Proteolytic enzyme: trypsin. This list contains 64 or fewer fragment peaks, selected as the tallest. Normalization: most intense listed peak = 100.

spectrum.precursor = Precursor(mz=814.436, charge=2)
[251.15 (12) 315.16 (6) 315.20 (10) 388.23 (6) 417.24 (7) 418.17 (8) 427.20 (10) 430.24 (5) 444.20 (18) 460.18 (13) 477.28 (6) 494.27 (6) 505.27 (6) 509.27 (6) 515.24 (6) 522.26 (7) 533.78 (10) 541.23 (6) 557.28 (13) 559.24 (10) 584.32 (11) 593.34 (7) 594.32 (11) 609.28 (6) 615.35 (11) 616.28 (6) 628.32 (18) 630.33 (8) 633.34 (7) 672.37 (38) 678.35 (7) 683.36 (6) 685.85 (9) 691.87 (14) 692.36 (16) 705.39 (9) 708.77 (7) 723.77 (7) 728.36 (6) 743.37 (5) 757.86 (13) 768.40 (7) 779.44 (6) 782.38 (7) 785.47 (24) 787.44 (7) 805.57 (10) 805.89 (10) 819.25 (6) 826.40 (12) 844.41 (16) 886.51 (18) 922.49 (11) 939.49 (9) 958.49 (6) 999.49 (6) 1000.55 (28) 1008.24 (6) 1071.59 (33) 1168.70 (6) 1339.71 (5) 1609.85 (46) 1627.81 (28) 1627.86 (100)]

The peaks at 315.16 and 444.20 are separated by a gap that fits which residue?
Observed 129.04, residue mass 129.04, matched to glutamate (E).

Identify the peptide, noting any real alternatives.
LNSELANTLGNLVNR - 99%

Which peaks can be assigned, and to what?
* 315.16 = b3
* 388.23 = y3
* 444.20 = b4
* 557.28 = b5
* 584.32 = y11-NH3++
* 615.35 = y5
* 628.32 = b6
* 672.37 = y6
* 691.87 = y13-H2O++
* 692.36 = y13-NH3++
* 785.47 = y7
* 826.40 = b8-NH3
* 886.51 = y8
* 939.49 = b9-NH3
* 1000.55 = y9
* 1071.59 = y10
* 1339.71 = b13
* 1627.86 = prec

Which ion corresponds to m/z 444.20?
The signal at m/z 444.20 is annotated b4: the first 4 residues (LNSE), charge 1+.

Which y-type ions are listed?
y3, y5, y6, y7, y8, y9 and y10.

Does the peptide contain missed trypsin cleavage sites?
Count: 0.